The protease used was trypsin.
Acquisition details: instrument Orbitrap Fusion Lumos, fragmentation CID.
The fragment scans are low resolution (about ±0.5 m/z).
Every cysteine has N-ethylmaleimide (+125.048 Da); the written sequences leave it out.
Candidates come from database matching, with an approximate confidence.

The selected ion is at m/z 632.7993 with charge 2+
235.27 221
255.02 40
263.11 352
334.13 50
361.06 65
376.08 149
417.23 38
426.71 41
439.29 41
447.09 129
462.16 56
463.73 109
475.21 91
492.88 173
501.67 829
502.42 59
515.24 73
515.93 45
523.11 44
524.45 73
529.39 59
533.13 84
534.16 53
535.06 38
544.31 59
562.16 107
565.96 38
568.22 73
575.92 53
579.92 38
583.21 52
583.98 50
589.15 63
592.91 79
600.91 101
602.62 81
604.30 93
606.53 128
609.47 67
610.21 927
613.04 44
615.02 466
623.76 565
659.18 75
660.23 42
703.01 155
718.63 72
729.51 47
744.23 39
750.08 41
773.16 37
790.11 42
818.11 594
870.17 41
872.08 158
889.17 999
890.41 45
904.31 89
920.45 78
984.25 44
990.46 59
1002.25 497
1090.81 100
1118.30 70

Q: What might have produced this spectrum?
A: VYIADNNNGER
Confidence in the match: secure, 99%

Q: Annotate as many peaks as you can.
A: b(2) (263.11); y(3) (361.06); b(3) (376.08); b(4) (447.09); y(4) (475.21); y(9)-H2O²⁺ (492.88); y(9)²⁺ (501.67); b(5) (562.16); y(10)²⁺ (583.21); y(5) (589.15); p-H2O²⁺ (623.76); b(6)-NH3 (659.18); b(6)-NH3 iso1 (660.23); y(6) (703.01); b(7)-NH3 (773.16); b(7) (790.11); y(7) (818.11); y(8)-NH3 (872.08); y(8) (889.17); b(8) (904.31); y(9)-H2O (984.25); y(9) (1002.25)